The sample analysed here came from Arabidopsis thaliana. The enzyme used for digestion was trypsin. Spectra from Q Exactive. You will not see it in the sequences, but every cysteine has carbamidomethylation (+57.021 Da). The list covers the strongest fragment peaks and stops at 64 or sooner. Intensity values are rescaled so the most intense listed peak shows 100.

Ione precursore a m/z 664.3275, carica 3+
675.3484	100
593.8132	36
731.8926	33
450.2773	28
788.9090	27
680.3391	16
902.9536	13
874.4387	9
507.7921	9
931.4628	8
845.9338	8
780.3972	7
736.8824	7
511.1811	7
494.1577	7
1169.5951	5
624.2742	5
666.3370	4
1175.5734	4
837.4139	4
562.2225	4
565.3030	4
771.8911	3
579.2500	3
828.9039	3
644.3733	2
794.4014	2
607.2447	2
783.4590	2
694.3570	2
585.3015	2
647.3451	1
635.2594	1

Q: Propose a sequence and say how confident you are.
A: EGGGNNIYGDDVRENLLR
ID confidence: 99%

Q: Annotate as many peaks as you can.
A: 675.3484 y11²⁺, 593.8132 y10²⁺, 731.8926 y12²⁺, 450.2773 y7²⁺, 788.9090 y13²⁺, 902.9536 y16²⁺, 874.4387 y15²⁺, 507.7921 y8²⁺, 931.4628 y17²⁺, 845.9338 y14²⁺, 780.3972 y13-NH3²⁺, 1169.5951 y10-NH3, 624.2742 b7-H2O, 666.3370 y11-H2O²⁺, 837.4139 y14-NH3²⁺, 565.3030 y9²⁺, 644.3733 y5, 783.4590 y6-NH3, 585.3015 y10-NH3²⁺